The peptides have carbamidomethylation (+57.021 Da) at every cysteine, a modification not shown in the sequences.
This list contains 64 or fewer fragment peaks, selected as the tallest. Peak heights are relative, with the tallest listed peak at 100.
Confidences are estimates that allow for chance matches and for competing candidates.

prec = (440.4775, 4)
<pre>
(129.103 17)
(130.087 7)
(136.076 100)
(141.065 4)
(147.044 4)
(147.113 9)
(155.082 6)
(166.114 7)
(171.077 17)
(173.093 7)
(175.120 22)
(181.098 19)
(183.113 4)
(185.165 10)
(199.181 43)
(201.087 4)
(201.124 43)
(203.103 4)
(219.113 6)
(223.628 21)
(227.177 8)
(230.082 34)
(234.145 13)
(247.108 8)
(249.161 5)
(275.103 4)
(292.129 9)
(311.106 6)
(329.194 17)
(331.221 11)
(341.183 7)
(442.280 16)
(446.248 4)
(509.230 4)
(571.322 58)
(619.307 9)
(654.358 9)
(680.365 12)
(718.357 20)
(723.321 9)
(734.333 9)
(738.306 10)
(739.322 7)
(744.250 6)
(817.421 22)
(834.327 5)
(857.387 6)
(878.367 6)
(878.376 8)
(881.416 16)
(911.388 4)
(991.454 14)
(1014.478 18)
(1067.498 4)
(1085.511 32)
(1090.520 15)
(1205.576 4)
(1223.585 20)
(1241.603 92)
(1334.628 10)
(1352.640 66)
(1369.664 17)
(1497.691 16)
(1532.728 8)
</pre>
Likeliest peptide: LIYQGVAHTTGGDDRR - very strong
PTMs: none
Theoretical neutral mass: 1757.8809 Da
Error: -0.0 ppm
Explained intensity: 50%
Cleavages seen: 8 of 15
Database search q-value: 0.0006
Protein: Guanosine-5'-triphosphate,3'-diphosphate pyrophosphatase (gppA, A0ABD0BRN0)
Organism: Enterobacter cloacae
Observed mass: 1757.881 Da
Fragment ions: 175.12 -> y(1), 331.22 -> y(2), 166.11 -> y(2)++, 446.25 -> y(3), 223.63 -> y(3)++, 1014.48 -> y(9), 1085.51 -> y(10), 1241.60 -> y(12), 1369.66 -> y(13), 1532.73 -> y(14), 227.18 -> b(2), 1067.50 -> y(10)-H2O, 1223.59 -> y(12)-H2O, 1352.64 -> y(13)-NH3, 199.18 -> a(2), 203.10 -> TT internal, 230.08 -> GGD internal, 292.13 -> YQ internal, 136.08 -> imm Y

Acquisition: The sample was taken from Enterobacter cloacae. The sample: strain: ATCC 23355; material: cell lysate; extract: streptavidin enrichment of click-labelled proteins. The protein sample was treated with trypsin for digestion. Spectra from Q Exactive Plus. The peak lists were processed by MaxQuant, which moves fragments of known charge to their 1+ m/z.